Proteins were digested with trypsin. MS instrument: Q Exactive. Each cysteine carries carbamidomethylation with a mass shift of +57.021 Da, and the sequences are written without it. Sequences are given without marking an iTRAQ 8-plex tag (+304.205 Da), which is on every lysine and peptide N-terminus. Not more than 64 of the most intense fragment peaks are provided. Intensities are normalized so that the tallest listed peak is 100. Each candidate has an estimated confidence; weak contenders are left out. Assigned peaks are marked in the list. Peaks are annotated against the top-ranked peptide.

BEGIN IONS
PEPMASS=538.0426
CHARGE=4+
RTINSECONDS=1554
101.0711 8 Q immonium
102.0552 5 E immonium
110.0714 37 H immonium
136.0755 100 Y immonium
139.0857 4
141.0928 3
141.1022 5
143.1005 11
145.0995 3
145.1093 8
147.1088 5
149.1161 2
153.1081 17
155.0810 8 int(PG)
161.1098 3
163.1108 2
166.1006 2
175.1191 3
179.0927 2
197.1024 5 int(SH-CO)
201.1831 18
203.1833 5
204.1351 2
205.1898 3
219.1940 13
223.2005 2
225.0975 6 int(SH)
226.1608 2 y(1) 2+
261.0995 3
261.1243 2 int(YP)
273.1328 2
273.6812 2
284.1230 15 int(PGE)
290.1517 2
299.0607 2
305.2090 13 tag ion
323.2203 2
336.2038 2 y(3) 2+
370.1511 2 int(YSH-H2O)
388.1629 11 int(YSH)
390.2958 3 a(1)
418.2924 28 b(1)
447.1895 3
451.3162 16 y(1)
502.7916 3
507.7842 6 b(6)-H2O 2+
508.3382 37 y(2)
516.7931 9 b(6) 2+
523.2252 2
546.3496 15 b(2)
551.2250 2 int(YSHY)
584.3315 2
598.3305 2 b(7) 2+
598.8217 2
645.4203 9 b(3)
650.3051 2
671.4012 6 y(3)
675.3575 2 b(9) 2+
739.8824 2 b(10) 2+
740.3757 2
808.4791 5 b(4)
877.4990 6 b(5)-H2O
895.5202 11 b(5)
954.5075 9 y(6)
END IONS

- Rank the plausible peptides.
  1. IQVYSHYPGEYGK, 0.99

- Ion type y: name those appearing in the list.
  y1, y2, y3 and y6.